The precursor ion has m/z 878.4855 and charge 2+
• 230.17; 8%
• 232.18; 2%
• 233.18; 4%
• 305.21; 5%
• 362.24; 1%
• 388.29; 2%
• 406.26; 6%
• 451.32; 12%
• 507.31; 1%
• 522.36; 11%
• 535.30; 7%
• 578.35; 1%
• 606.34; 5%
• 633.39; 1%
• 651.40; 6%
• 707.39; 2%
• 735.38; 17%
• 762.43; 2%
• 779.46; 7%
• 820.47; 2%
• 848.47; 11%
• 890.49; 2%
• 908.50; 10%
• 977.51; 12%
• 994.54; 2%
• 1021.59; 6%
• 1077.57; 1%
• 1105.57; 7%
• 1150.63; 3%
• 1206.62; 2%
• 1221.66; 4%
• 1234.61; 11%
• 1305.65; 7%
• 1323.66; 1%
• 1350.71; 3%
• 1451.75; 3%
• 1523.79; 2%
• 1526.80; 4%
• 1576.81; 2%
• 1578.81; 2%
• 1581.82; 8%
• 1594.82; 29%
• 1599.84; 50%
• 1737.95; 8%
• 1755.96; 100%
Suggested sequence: [TMTpro]-TQ[Deamidated]AEIEQEAK[TMTpro]
Confidence: confident, 99%
Modified residues: a TMTpro tag on the N-terminus, deamidation on Q2 and a TMTpro tag on K10 | Molecular formula: C63[13C]14H128N14[15N]4O27 | Calculated monoisotopic mass: 1754.9547 Da | Mass error: +1.0 ppm | Backbone bonds with an ion: 9 of 9 | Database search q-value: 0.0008 | Precursor neutral mass: 1754.956 Da | Order taken from the database: none
Matched peaks: parent (1755.96), b4 (735.38), y1 (451.32), b6 (977.51), y2 (522.36), b5 (848.47), b8 (1234.61), y5 (908.50), b2 (535.30), y4 (779.46), b9 (1305.65), b7 (1105.57), y6 (1021.59), b1 (406.26), y3 (651.40), b3 (606.34), cleaved tag (305.21), y8 (1221.66), y7 (1150.63), y9 (1350.71), a5 (820.47), y4-NH3 (762.43), a4 (707.39), a8 (1206.62), y5-H2O (890.49), a3 (578.35), a7 (1077.57), y3-H2O (633.39), a2 (507.31)

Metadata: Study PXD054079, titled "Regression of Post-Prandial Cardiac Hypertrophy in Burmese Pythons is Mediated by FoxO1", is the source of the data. The biological material was derived from Python bivittatus. Sample conditions: material: heart ventricle tissue; mixed: pooled feeding timepoints (TMT multiplex). Enzyme used for proteolysis: trypsin. MS/MS acquired on Q Exactive HF-X. Processing: isotope clusters collapsed and converted to charge 1; other peaks left as measured.